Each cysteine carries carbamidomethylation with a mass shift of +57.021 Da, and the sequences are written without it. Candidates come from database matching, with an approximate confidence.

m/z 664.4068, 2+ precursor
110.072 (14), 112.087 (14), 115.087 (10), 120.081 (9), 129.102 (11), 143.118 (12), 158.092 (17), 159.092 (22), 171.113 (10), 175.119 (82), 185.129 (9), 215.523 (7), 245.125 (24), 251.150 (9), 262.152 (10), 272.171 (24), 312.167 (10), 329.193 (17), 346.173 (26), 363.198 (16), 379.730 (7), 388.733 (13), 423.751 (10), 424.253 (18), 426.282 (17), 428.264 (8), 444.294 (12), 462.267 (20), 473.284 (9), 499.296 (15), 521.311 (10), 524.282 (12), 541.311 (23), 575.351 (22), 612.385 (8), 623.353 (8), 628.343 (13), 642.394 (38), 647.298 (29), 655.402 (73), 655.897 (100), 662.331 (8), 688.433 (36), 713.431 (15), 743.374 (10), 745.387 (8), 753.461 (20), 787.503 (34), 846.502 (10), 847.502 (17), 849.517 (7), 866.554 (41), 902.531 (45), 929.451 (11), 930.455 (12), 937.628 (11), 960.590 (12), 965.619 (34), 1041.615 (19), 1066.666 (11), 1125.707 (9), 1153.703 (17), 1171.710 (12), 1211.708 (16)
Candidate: VGLRDVLLVTSR - 0.99
Modified residues: none
Calculated monoisotopic mass: 1326.7983 Da
Backbone bonds with an ion: 9 of 11
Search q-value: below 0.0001
Protein match: UTP--glucose-1-phosphate uridylyltransferase (galU, Q0RC10)
Protein positions: 47-58
Species: Frankia alni
Stretches of unproven order: V1-G2, L3-R4
Marked peaks: 112.087 imm R-NH3, 129.102 a2, 143.118 GL-CO internal, 158.092 y1-NH3, 171.113 GL internal, 175.119 y1, 245.125 y2-NH3, 262.152 y2, 346.173 y3-NH3, 363.198 y3, 426.282 b4, 462.267 y4, 521.311 y9-NH3 2+, 524.282 b5-NH3, 541.311 b5, 575.351 y5, 623.353 b6-NH3, 655.402 p-H2O 2+, 655.897 p-NH3 2+, 688.433 y6, 753.461 b7, 787.503 y7, 849.517 b8-NH3, 866.554 b8, 902.531 y8, 965.619 b9, 1041.615 y9-NH3, 1066.666 b10, 1125.707 a11, 1153.703 b11, 1171.710 y10, 1211.708 y11-NH3

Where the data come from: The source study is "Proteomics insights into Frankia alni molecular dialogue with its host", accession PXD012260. Taxonomy: Frankia alni ACN14a. The sample: strain: ACN14a. Peptides were produced with trypsin as the protease. What were the spectra measured on? Q Exactive.